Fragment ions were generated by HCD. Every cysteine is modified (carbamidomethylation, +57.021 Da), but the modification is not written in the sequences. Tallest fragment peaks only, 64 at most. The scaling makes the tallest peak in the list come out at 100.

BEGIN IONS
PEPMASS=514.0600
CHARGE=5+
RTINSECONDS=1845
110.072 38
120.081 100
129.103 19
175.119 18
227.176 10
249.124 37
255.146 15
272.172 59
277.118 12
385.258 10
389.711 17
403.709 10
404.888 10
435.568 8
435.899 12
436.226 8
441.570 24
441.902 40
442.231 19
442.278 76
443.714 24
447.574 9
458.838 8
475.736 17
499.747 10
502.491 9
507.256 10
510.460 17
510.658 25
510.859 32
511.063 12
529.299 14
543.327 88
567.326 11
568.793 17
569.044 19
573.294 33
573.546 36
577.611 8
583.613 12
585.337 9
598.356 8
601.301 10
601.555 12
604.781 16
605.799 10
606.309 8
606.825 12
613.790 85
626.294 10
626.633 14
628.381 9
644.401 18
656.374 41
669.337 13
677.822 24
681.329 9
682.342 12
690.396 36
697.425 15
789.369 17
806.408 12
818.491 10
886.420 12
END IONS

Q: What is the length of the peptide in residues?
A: Its length is 21 residues.

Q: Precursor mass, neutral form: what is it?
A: 2565.264 Da [(m/z − 1.00728) × 5].

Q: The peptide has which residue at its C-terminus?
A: R, that is, arginine.

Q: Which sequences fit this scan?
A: FEHRVHTGFDQHEQKFTGLPR (confidence 99%)

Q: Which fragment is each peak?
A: 110.072: imm H | 120.081: imm F | 175.119: y1 | 249.124: a2 | 255.146: y2-NH3 | 272.172: y2 | 277.118: b2 | 385.258: y3 | 403.709: b6(2+) | 404.888: y10(3+) | 442.278: y4 | 447.574: y11(3+) | 458.838: y19(5+) | 510.460: p-H2O(5+) | 510.658: p-NH3(5+) | 510.859: p-NH3(5+) M+1 | 511.063: p-NH3(5+) M+2 | 529.299: y9-H2O(2+) | 543.327: y5 | 604.781: b10-H2O(2+) | 606.825: y10(2+) | 613.790: b10(2+) | 626.294: b15(3+) | 626.633: b15(3+) M+1 | 677.822: b11(2+) | 690.396: y6 | 806.408: b6 | 818.491: y7